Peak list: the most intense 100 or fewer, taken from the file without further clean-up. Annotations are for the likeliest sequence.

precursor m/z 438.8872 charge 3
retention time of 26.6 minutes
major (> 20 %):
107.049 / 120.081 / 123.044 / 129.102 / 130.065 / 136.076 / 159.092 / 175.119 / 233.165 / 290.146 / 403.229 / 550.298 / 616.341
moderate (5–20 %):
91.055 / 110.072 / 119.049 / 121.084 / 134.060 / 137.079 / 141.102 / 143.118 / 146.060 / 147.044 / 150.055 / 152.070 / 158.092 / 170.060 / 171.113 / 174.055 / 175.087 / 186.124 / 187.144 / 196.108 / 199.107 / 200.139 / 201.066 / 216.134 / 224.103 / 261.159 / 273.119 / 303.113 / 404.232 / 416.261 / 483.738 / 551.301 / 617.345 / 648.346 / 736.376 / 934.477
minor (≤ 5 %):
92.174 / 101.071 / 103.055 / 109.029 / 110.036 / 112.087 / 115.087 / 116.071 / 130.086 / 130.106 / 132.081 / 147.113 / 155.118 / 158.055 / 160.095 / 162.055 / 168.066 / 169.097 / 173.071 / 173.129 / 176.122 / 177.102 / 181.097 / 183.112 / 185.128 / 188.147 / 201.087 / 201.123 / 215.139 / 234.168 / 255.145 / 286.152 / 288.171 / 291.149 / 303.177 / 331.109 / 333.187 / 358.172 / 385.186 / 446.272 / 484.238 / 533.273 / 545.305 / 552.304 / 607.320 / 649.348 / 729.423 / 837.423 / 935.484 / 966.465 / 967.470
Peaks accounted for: imm(R-NH3) = 112.087, imm(F) = 120.081, imm(F) M+1 = 121.084, imm(Y) = 136.076, imm(Y) M+1 = 137.079, y1-NH3 = 158.092, imm(W) = 159.092, imm(W) M+1 = 160.095, int. PT-CO = 171.113, y1 = 175.119, y1 M+1 = 176.122, int. PT-H2O = 181.097, int. GK = 186.124, int. PT = 199.107, int. FI-CO = 233.165, int. FI-CO M+1 = 234.168, int. FI = 261.159, y2-NH3 = 273.119, y2 = 290.146, y2 M+1 = 291.149, y3 = 403.229, y3 M+1 = 404.232, y7(2+) = 483.738, y7(2+) M+1 = 484.238, y4-NH3 = 533.273, y4 = 550.298, y4 M+1 = 551.301, y4 M+2 = 552.304, y7 = 966.465, y7 M+1 = 967.470
Best candidate: YGKPTW[Dioxidation]FIDR
Estimated confidence: 75%
Not ruled out: something else, 25%
Precursor neutral mass: 1313.640 Da

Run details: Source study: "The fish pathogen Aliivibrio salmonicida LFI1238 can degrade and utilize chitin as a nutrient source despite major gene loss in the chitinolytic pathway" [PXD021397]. Sample species: Aliivibrio salmonicida LFI1238. Experimental condition: strain: LFI1238; medium: minimal medium with 1% beta-chitin as sole carbon source; time: mid-exponential phase. Proteolytic enzyme: trypsin. The instrument in this experiment was Q Exactive; ions were fragmented by HCD.